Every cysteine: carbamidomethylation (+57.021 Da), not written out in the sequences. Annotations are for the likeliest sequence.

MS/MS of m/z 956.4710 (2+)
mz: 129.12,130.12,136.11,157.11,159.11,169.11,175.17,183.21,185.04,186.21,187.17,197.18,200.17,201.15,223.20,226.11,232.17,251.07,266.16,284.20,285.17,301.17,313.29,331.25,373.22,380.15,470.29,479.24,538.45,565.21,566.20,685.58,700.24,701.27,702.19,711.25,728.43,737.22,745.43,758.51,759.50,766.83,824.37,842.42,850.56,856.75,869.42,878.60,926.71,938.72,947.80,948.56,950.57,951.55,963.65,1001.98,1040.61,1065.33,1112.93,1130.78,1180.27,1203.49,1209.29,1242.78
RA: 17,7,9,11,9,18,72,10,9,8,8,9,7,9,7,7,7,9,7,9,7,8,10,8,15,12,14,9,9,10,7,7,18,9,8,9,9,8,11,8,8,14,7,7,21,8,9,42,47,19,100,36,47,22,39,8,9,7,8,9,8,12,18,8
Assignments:
m/z 136.11: Imm-Y
m/z 157.11: y1-H2O
m/z 159.11: Imm-W
m/z 175.17: y1
m/z 223.20: a2
m/z 251.07: b2
m/z 313.29: y2-H2O
m/z 331.25: y2
m/z 380.15: b3
m/z 470.29: y3-NH3 or y7-H2O^2
m/z 479.24: y7^2
m/z 711.25: b5-H2O
m/z 728.43: y5-NH3
m/z 745.43: y5
m/z 766.83: y11^2
m/z 824.37: b6-H2O
m/z 947.80: precursor-H2O^2
Best hit: SYEWYLLPDEERRR (99%)
Theoretical neutral mass: 1910.9275 Da | Share of listed intensity explained: 33% | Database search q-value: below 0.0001 | Neutral mass: 1910.927 Da | Order taken from the database: S1-Y2, W4-L7, P8-D9, E10-R12

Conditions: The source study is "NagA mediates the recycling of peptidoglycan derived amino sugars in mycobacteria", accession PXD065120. Taxon: Mycolicibacterium smegmatis. Sample conditions: material: whole cells; medium: Middlebrook 7H9; time: mid-exponential phase (OD600 0.8); genotype: wild type. The digesting enzyme was trypsin. Measured on Orbitrap Fusion. Fragment masses are of low resolution, good to about 0.5 m/z.